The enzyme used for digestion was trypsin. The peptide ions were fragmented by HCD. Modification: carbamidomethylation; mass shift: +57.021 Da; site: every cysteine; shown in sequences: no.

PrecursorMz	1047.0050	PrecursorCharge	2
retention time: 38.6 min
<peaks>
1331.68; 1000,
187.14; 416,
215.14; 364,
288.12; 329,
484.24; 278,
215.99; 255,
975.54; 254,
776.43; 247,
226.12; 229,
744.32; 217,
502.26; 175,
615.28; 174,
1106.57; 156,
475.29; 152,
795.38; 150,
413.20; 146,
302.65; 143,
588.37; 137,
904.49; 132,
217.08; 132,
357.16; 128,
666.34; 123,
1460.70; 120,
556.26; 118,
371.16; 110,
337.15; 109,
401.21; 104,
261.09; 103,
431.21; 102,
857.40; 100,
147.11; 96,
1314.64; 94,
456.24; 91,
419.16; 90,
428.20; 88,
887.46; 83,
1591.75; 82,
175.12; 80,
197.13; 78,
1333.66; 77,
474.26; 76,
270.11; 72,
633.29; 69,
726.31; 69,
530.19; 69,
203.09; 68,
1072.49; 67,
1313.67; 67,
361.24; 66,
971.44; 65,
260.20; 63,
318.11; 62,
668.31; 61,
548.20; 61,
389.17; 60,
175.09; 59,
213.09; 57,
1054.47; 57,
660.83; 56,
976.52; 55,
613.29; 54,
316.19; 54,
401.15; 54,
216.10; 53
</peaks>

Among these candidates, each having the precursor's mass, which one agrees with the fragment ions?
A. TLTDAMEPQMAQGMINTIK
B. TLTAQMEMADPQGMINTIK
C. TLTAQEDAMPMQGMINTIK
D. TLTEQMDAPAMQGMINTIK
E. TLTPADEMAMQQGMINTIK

A, peptide TLTDAMEPQMAQGMINTIK.

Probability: 0.99
Fragment matches: y1 147.11; y2 260.20; y3 361.24; y4 475.29; y5 588.37; y7 776.43; y8 904.49; y9 975.54; y10 1106.57; y12 1331.68; y12(2+) 666.34; y13 1460.70; y14 1591.75; b2 215.14; b3 316.19; b4 431.21; b5 502.26; b6 633.29; y8-NH3 887.46; y12-H2O 1313.67; y12-NH3 1314.64; b2-H2O 197.13; b4-H2O 413.20; b5-H2O 484.24; b6-H2O 615.28; b7-H2O 744.32; a2 187.14; a5 474.26; int. AM-CO 175.09; int. AM 203.09; int. NT 216.10; int. TD 217.08; int. PQ 226.12; int. ME 261.09; int. TDA-H2O 270.11; int. TDA 288.12; int. DAM 318.11; int. PQM 357.16; int. TDAM 419.16; int. PQMA 428.20; int. PQMAQ 556.26